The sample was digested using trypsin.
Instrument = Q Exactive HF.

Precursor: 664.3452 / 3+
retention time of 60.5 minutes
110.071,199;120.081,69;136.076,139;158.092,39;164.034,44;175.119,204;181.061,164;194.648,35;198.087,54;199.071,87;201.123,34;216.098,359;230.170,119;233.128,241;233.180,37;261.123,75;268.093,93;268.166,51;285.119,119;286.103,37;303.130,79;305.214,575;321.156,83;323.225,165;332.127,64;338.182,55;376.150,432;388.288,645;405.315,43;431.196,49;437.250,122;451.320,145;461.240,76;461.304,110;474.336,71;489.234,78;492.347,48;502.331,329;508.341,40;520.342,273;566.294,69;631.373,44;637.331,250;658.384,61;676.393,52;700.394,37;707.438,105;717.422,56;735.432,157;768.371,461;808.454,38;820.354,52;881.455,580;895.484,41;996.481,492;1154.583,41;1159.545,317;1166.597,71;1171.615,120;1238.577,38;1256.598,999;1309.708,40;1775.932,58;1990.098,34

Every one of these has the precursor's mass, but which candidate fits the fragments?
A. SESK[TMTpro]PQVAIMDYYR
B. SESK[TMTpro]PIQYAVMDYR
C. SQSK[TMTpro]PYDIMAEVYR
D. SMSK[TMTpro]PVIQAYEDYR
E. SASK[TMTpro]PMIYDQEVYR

Answer: C
Matches among the b and y ions: 2 for A, 2 for B, 14 for C, 2 for D and 4 for E.

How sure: 99%
Peaks accounted for:
* 136.076 = imm(Y)
* 158.092 = y1-NH3
* 175.119 = y1
* 198.087 = b2-H2O
* 199.071 = b2-NH3
* 216.098 = b2
* 233.128 = internal PY-CO
* 261.123 = internal PY
* 285.119 = b3-H2O
* 286.103 = b3-NH3
* 303.130 = b3
* 305.214 = whole tag
* 321.156 = y2-NH3
* 332.127 = internal MAE
* 338.182 = y2
* 376.150 = internal PYD
* 431.196 = internal DIMA
* 437.250 = y3
* 489.234 = internal PYDI
* 492.347 = internal SK[TMTpro]-CO
* 502.331 = internal SK[TMTpro]-H2O
* 520.342 = internal SK[TMTpro]
* 566.294 = y4
* 637.331 = y5
* 707.438 = a4
* 717.422 = b4-H2O
* 735.432 = b4
* 768.371 = y6
* 808.454 = internal K[TMTpro]PYD
* 881.455 = y7
* 996.481 = y8
* 1159.545 = y9
* 1238.577 = y10-H2O
* 1256.598 = y10
* 1775.932 = y12